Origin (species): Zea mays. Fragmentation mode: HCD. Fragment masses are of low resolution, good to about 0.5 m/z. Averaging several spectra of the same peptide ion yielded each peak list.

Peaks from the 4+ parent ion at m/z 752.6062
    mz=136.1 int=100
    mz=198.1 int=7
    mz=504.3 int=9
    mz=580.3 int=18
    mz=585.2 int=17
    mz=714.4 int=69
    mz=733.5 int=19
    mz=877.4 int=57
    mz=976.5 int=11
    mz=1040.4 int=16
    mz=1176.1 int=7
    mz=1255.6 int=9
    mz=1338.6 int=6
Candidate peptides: {"DDVGHGTHTSSTAAGSAVTGASYYGLAPGTAK": "60%"}
Peak assignments:
| m/z | ion |
|---|---|
| 136.1 | Imm-Y |
| 504.3 | b10(2+) |
| 585.2 | b19(3+) |
| 714.4 | y8 |
| 877.4 | y9 |
| 1040.4 | y10 |
| 1176.1 | b25(2+) |
| 1255.6 | y13 |
| 1338.6 | y14-H2O |